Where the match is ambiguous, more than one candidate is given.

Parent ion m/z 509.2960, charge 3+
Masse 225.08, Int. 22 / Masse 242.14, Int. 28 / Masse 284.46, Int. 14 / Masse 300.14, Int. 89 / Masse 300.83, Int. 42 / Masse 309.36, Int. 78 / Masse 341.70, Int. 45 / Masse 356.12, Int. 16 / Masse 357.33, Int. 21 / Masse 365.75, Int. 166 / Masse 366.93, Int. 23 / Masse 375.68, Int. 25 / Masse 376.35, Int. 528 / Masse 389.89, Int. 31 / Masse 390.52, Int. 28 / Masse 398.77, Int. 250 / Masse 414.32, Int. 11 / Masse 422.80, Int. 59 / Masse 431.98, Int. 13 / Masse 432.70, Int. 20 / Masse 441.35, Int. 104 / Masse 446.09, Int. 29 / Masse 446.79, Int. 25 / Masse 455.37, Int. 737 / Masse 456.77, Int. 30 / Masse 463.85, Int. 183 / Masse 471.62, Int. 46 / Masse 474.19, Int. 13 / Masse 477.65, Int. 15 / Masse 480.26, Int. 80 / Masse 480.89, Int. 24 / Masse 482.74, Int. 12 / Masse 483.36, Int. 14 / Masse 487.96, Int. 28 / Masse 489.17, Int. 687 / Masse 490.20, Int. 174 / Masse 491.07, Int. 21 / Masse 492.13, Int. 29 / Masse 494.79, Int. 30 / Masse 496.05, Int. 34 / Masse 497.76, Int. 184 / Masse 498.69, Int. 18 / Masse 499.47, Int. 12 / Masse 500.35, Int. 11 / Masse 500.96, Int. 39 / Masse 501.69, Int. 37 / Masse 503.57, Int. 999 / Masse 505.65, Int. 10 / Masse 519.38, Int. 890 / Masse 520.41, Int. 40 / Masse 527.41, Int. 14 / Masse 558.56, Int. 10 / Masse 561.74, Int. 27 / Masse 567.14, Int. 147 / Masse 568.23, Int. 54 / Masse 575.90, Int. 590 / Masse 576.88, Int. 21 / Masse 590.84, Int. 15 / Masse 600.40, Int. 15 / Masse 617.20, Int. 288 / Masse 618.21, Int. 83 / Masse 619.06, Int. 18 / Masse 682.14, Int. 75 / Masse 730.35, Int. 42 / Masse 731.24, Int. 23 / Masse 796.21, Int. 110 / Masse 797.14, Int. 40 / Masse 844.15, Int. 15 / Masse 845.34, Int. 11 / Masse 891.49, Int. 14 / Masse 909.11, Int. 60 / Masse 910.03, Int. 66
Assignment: [+229.1629]-HEAN[+0.9840]NLQLK[+229.1629]
Conf.: fairly high, 95%
Modified residues: a TMT 6/10/11-plex tag on the N-terminus, deamidation on N4 and a TMT 6/10/11-plex tag on K9
Molecular formula: C61[13C]8H114N16[15N]2O20
Calculated mass: 1524.8666 Da
Bond coverage: 7 of 8
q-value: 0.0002
Protein: Stress-induced-phosphoprotein 1 (Stip1, Q60864)
Neutral mass: 1524.866 Da
Order not fixed by the main ion series: H1-E2
Explained peaks: 519.38 is b7^2, 455.37 is b6^2, 489.17 is y2, 575.90 is b8^2, 617.20 is y3, 398.77 is b5^2, 490.20 is y2 13C, 365.75 is y4^2, 567.14 is b3, 796.21 is b5, 618.21 is y3 13C, 480.26 is y6^2, 682.14 is b4, 422.80 is y5^2, 568.23 is b3 13C, 341.70 is b4^2, 730.35 is y4, 797.14 is b5 13C, 496.05 is b2, 731.24 is y4 13C

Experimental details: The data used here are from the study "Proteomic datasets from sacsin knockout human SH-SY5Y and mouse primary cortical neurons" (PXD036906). The sample material stems from Mus musculus. The enzyme used for digestion was trypsin. Fragmentation by CID. Fragment tolerance: 0.5 m/z.